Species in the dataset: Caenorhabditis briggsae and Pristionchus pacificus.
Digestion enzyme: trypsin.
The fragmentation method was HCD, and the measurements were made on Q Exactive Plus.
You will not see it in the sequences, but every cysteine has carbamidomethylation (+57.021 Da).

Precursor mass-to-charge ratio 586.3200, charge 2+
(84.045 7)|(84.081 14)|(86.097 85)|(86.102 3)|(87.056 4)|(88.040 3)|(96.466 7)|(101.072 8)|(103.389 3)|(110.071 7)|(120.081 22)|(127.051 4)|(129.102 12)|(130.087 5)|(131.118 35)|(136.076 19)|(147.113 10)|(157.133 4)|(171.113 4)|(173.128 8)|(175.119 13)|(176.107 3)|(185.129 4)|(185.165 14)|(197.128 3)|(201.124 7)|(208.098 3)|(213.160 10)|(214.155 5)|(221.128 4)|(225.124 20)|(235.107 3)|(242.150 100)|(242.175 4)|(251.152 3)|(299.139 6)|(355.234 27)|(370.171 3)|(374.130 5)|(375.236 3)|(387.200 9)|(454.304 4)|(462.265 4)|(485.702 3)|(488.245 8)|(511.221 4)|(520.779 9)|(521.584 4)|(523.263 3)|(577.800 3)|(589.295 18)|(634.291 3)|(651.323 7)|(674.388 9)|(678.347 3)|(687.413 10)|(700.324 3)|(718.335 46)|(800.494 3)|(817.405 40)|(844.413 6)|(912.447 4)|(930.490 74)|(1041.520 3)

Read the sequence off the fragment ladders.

Precursor record: m/z 586.3200 | charge 2+ | neutral mass 1170.625 Da.

The y ions, taken from the C-terminus, build up from water plus a proton (19.018):
y1 175.119: +156.101 = R
y3 387.200: +212.081 = perhaps D + P (order unknown)
y4 488.245: +101.045 = T
y5 589.295: +101.050 = T
y6 718.335: +129.040 = E
y7 817.405: +99.070 = V
y8 930.490: +113.085 = L/I
Taking the last y ion from MH+ leaves 241.14 = perhaps L/I + Q (order unknown)

b-ion ladder, read starting at the N-terminus, from a single proton (1.007):
b2 242.150: +241.143 = perhaps L/I + Q (order unknown)
b3 355.234: +113.084 = L/I
b4 454.304: +99.070 = V

From these steps alone: [241.143]LVETT[212.081]R. Any L could be I.

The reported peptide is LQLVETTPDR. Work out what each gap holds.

LQ accounts for the 241.143 gap (calc. 241.143).
PD accounts for the 212.081 gap (calc. 212.080).
The whole peptide comes to 1170.624 Da, against 1170.625 measured.

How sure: almost certain, 99%
Annotation:
  84.045 E-H2O immonium
  86.097 L/I immonium
  88.040 D immonium
  101.072 Q immonium
  175.119 y1+
  185.165 LV-CO internal
  213.160 LV internal
  214.155 a2+
  225.124 b2-NH3+
  242.150 b2+
  355.234 b3+
  370.171 y3-NH3+
  387.200 y3+
  454.304 b4+
  488.245 y4+
  589.295 y5+
  700.324 y6-H2O+
  718.335 y6+
  817.405 y7+
  930.490 y8+
  1041.520 y9-NH3+